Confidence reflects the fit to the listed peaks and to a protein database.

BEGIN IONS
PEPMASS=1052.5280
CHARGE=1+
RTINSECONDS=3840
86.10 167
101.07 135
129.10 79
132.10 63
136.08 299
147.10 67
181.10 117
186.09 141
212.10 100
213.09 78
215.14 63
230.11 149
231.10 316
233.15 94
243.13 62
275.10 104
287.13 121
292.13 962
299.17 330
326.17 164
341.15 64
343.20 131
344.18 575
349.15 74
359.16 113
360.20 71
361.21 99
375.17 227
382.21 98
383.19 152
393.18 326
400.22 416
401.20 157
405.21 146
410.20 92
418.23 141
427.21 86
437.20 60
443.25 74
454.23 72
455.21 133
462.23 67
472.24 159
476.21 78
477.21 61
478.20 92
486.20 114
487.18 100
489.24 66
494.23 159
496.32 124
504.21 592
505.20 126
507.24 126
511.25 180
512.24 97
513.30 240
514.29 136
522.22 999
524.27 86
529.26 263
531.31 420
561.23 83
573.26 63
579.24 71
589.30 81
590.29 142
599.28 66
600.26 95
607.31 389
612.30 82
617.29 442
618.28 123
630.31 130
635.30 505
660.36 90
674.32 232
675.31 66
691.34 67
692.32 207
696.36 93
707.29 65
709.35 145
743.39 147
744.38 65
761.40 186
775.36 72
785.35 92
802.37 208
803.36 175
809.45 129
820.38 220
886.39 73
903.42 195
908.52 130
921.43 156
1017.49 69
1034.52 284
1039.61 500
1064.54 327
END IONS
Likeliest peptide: YQTEIGQTL [confident]
Modifications: none
Theoretical neutral mass: 1051.5186 Da
Intensity explained: 66%
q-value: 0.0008
Source protein: Farnesyl pyrophosphate synthase (FDPS, P14324)
Neutral mass: 1051.521 Da
Peaks accounted for: {"y1": 132.10, "y2": 233.15, "y3": 361.21, "y4": 418.23, "y5": 531.31, "y6": 660.36, "y7": 761.40, "b2": 292.13, "b3": 393.18, "b4": 522.22, "b5": 635.30, "b6": 692.32, "b7": 820.38, "b8": 921.43, "y2-H2O": 215.14, "y3-H2O": 343.20, "y4-H2O": 400.22, "y4-NH3": 401.20, "y5-H2O": 513.30, "y5-NH3": 514.29, "y7-H2O": 743.39, "y7-NH3": 744.38, "b4-H2O": 504.21, "b5-H2O": 617.29, "b5-NH3": 618.28, "b6-H2O": 674.32, "b7-H2O": 802.37, "b7-NH3": 803.36, "b8-H2O": 903.42, "a4": 494.23, "a5": 607.31, "parent-H2O": 1034.52, "internal GQ": 186.09, "internal QT-H2O": 212.10, "internal TE-H2O": 213.09, "internal QT": 230.11, "internal TE": 231.10, "internal EI": 243.13, "internal GQT": 287.13, "internal IGQ": 299.17, "internal TEI-H2O": 326.17, "internal QTE-H2O": 341.15, "internal TEI": 344.18, "internal QTE": 359.16, "internal QTEI": 472.24, "imm L/I": 86.10, "imm Q": 101.07, "imm Y": 136.08}

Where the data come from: The sample under study is from Homo sapiens. Recorded for this sample: strain: HMy2.C1R transfected with HLA-B*40:02; material: B lymphoblastoid cells; extract: HLA class I-bound peptides (W6/32 immunoaffinity, acid elution). Enzyme field: none; sample not digested. Instrument = Q Exactive; fragmentation = HCD.